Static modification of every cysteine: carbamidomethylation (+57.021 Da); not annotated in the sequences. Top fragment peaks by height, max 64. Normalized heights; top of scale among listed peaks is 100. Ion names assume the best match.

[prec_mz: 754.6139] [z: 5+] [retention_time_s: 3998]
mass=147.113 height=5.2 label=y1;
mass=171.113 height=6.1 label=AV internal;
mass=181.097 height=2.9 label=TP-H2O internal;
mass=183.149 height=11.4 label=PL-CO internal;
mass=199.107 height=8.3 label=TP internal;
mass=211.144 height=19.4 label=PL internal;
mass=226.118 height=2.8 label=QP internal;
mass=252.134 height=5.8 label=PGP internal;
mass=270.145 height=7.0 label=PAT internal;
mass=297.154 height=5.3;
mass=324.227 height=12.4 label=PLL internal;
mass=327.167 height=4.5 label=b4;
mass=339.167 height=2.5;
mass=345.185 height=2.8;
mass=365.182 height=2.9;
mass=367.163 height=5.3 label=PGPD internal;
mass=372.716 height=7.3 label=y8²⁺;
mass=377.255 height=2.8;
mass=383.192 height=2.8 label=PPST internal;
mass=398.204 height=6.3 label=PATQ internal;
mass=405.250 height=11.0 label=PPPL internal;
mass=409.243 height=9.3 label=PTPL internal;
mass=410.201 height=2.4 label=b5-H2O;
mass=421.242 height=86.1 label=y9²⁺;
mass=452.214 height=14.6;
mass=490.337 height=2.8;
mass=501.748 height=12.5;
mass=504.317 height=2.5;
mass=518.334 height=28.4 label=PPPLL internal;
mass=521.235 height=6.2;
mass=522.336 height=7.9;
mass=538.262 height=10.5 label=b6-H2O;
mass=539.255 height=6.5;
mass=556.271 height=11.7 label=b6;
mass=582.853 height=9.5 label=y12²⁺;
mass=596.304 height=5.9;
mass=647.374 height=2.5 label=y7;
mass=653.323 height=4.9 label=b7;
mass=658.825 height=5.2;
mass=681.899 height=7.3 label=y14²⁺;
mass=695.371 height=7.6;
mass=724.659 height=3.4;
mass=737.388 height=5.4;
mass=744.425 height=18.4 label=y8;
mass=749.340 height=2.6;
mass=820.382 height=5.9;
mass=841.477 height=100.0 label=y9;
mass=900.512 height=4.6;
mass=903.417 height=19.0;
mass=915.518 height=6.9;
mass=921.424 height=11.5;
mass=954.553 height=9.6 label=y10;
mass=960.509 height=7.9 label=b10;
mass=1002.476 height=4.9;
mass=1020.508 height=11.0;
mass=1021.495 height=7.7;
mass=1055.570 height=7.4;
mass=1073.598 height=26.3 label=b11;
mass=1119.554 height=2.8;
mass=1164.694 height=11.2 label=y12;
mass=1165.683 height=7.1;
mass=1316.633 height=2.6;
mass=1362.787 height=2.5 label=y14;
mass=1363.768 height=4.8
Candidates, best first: {"ASPATQPPPLLPPSTPGPDATVVGSAPTPLLPPSATAAVK": "90%"}
Modifications: none | Molecular formula: C171H278N42O53 | Precursor mass error: -0.5 ppm | Explained intensity: 70% | Backbone bonds with an ion: 12 of 39 | Neutral mass: 3768.033 Da

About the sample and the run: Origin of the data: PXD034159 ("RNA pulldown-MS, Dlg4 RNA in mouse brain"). Source species: Mus musculus. Peptides were produced with trypsin as the protease. The instrument was Q Exactive HF.